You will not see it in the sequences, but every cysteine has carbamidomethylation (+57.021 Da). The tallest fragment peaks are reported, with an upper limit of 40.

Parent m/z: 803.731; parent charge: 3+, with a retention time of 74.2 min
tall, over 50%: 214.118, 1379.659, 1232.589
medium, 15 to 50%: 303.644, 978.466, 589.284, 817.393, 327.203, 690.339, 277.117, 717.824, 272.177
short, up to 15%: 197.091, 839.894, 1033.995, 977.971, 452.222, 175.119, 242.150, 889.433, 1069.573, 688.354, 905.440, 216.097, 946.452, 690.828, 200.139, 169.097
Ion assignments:
175.119,y1
452.222,y3
589.284,y4
688.354,y5
817.393,y6
1232.589,y10
1379.659,y11
690.339,y11^2+
977.971,y16^2+
214.118,b2
327.203,b3
197.091,b2-NH3
242.150,LQ internal
277.117,FE internal
First choice: VNLQFEEAVFGTEKEVHYNR - 99%
Modifications: none | Elemental formula: C108H161N29O34 | Monoisotopic mass: 2408.1761 Da | Matched intensity: 64% | Backbone bonds with an ion: 10 of 19 | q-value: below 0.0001 | Protein's organism: Streptococcus mutans | Neutral mass: 2408.171 Da

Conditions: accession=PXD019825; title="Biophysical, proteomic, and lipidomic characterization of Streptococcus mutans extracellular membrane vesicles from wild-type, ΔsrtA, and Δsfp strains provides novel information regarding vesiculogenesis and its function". The specimen is from Streptococcus mutans serotype C. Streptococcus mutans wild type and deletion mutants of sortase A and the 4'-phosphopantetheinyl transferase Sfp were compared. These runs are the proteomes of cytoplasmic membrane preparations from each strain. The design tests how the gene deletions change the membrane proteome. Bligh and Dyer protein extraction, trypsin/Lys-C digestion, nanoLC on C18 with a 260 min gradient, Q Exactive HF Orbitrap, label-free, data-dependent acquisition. Sample conditions: material: cytoplasmic membrane; medium: Terleckyj defined medium; genotype: sfp deletion. The sample was digested using trypsin. The instrument used was Q Exactive HF.